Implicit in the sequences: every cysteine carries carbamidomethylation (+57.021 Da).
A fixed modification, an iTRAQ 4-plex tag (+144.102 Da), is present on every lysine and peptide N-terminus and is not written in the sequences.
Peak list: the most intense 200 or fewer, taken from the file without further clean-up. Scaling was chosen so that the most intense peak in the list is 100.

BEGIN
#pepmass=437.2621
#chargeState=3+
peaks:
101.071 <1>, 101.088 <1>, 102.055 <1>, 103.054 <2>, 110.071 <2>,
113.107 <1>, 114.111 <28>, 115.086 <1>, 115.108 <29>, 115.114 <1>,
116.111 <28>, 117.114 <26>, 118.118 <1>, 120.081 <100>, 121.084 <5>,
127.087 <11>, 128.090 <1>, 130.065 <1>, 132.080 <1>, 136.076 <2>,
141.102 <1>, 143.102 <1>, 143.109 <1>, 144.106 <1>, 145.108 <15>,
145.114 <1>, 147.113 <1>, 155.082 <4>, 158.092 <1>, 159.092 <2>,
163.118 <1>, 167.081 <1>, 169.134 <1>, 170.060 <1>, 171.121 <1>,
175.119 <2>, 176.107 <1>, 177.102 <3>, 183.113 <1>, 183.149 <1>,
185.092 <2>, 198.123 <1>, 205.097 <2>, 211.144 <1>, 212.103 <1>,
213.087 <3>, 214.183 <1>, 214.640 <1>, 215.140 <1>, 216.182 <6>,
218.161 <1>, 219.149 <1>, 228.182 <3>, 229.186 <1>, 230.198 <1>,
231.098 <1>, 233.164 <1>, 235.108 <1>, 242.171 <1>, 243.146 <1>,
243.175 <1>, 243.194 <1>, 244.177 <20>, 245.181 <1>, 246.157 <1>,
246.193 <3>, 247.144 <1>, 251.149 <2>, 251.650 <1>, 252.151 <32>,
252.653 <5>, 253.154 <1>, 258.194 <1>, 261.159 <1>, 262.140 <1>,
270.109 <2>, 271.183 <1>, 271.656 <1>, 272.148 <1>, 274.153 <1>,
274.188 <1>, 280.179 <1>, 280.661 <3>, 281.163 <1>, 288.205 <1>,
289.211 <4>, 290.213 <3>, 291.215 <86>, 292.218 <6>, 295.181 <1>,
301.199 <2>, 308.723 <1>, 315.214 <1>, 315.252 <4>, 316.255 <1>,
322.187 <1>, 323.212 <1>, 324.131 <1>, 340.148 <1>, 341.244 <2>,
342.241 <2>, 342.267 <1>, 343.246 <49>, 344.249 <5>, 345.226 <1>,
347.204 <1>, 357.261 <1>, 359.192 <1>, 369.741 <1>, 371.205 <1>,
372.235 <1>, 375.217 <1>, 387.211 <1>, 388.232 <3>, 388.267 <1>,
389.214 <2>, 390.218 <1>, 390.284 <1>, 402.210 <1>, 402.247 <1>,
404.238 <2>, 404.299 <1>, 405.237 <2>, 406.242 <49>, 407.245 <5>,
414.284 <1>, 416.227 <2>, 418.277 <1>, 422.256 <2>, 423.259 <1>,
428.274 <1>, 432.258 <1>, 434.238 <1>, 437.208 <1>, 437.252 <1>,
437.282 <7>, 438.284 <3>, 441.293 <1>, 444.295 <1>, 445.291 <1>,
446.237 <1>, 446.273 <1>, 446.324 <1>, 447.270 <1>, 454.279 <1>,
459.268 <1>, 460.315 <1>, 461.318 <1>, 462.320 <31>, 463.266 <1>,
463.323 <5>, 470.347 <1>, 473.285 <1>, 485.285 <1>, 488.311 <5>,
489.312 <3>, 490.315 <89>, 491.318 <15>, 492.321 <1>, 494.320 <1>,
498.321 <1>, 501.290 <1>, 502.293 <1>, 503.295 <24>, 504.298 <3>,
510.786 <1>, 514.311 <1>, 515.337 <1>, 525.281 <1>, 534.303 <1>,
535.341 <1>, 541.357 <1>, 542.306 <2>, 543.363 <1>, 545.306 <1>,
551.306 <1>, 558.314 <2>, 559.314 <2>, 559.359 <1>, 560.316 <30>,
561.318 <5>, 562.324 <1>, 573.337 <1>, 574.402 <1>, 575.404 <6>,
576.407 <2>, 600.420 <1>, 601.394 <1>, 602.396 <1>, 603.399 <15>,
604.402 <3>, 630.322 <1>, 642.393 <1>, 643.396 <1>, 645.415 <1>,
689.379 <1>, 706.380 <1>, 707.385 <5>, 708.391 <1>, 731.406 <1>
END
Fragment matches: 291.215 y1 +K; 406.242 y2 +D; 503.295 y3 +P; 252.151 y3++; 560.316 y4 +G; 280.661 y4++; 707.385 y5 +F; 244.177 b1 +V; 343.246 b2 +V; 490.315 b3 +F; 603.399 b4 +I; 274.188 y1-NH3; 388.232 y2-H2O; 389.214 y2-NH3; 485.285 y3-H2O; 243.146 y3-H2O++; 542.306 y4-H2O; 271.656 y4-H2O++; 272.148 y4-NH3++; 689.379 y5-H2O; 216.182 a1; 315.252 a2; 462.320 a3; 575.404 a4; 127.087 internal-GP-CO; 155.082 internal-GP; 177.102 internal-FG-CO; 185.092 internal-PD-CO; 205.097 internal-FG; 213.087 internal-PD; 219.149 internal-VF-CO; 233.164 internal-FI-CO; 247.144 internal-VF; 261.159 internal-FI; 270.109 internal-GPD; 120.081 imm. F; 145.108 whole tag; 114.111 tag reporter; 115.108 tag reporter; 115.114 tag reporter; 116.111 tag reporter; 117.114 tag reporter; 118.118 tag reporter M+1; 121.084 imm. F M+1; 128.090 internal-GP-CO M+1; 245.181 b1 M+1; 252.653 y3++ M+1; 253.154 y3++ M+2; 281.163 y4++ M+1; 292.218 y1 M+1; 316.255 a2 M+1; 344.249 b2 M+1; 390.218 y2-NH3 M+1; 407.245 y2 M+1; 463.323 a3 M+1; 491.318 b3 M+1; 492.321 b3 M+2; 504.298 y3 M+1; 561.318 y4 M+1; 562.324 y4 M+2; 576.407 a4 M+1; 604.402 b4 M+1; 708.391 y5 M+1
Rank 1: VVFIFGPDK, probability 0.99
Mods: only the fixed ones; Chemical formula: C59[13C]6H100N12[15N]2O14; Cleavages seen: 8 of 8; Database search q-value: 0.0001; Protein match: Peroxiredoxin-6 (Prdx6, O08709); Residues: 133-141; Species: Mus musculus

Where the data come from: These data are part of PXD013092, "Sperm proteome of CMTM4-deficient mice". The specimen is from Mus musculus. The sample: material: sperm; itraq mix: Cmtm4 knockout and wild type. Digestion of the proteins employed trypsin. The experiment used Q Exactive as its mass spectrometer.